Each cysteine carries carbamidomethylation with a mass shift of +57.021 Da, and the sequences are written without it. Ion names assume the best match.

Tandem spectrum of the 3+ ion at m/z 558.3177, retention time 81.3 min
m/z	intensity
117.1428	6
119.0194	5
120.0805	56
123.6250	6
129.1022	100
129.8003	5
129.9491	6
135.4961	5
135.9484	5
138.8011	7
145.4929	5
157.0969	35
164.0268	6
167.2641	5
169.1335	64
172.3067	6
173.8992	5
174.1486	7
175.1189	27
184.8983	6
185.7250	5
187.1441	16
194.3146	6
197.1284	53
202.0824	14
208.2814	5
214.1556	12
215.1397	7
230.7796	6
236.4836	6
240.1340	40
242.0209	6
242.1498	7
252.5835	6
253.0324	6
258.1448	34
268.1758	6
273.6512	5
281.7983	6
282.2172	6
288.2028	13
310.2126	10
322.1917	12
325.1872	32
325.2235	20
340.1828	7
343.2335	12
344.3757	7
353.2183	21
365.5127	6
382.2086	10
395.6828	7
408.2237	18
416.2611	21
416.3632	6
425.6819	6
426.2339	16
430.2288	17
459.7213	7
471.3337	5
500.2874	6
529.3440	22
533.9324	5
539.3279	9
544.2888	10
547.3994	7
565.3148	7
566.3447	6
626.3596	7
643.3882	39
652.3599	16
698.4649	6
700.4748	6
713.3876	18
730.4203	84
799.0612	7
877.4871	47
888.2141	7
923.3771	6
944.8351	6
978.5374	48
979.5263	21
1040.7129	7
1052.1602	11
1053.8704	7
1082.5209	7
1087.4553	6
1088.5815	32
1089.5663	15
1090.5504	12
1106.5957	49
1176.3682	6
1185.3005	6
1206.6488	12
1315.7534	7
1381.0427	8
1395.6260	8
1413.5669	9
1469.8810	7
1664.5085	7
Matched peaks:
175.1189	y1 +R
288.2028	y2 +I
416.2611	y3 +Q
529.3440	y4 +L
643.3882	y5 +N
730.4203	y6 +S
877.4871	y7 +F
978.5374	y8 +T
1106.5957	y9 +Q
157.0969	b1 +[Carbamyl]-I
258.1448	b2 +T
626.3596	y5-NH3
713.3876	y6-NH3
1088.5815	y9-H2O
1089.5663	y9-NH3
240.1340	b2-H2O
353.2183	b3-H2O
129.1022	a1
343.2335	a3
169.1335	internal-PV-CO
187.1441	internal-TI-CO
197.1284	internal-PV
202.0824	internal-SN
214.1556	internal-LQ-CO
215.1397	internal-TI
242.1498	internal-LQ
310.2126	internal-IPV
325.1872	internal-PVQ
426.2339	internal-PVQT
120.0805	immonium F
Sequence: [Carbamyl]-ITIPVQTFSNLQIR
Match confidence: high
Modified residues: carbamylation on the N-terminus
Molecular formula: C75H125N21O22
Precursor mass error: +0.3 ppm
Matched intensity: 64%
Bonds covered: 11 of 13
Protein match: Glial fibrillary acidic protein (GFAP, P14136)
Protein's organism: Homo sapiens
Stretches of unproven order: I3-V5

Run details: Species: Homo sapiens. Sample details: clinical group: histologically normal; time: adult; material: spinal cord; extract: basic reversed-phase peptide fractionation; method: basic reversed-phase fractionation, LTQ Orbitrap Elite; fraction: 07. The protease here was trypsin. Fragmented by HCD.